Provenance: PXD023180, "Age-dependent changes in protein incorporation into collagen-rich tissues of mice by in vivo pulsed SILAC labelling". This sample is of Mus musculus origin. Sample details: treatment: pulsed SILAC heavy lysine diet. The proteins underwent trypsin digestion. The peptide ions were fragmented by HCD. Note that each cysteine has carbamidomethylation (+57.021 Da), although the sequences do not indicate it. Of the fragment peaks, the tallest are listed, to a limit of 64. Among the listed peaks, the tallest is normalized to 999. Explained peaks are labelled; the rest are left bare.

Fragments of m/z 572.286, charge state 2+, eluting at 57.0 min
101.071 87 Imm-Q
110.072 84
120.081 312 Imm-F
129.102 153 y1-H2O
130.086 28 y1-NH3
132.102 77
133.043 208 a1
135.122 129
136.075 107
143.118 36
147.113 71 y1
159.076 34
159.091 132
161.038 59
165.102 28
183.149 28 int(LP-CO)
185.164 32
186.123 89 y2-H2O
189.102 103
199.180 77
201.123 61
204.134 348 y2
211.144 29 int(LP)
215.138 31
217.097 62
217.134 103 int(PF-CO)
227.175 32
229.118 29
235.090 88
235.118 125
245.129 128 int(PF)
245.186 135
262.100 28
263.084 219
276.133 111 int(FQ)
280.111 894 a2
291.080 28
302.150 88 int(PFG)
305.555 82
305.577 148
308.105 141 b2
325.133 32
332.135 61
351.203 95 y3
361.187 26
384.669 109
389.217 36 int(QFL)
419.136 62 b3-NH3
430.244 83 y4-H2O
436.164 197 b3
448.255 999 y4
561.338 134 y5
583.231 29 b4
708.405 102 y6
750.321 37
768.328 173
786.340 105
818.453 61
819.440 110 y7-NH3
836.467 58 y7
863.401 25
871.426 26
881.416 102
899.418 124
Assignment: CFQFLPFGK (99%)
Modified residues: only the fixed ones; Chemical formula: C56H78N12O12S; Calculated mass: 1142.5583 Da; Backbone bonds with an ion: 7 of 8; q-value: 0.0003; Species: Mus musculus; Order taken from the database: C1-F2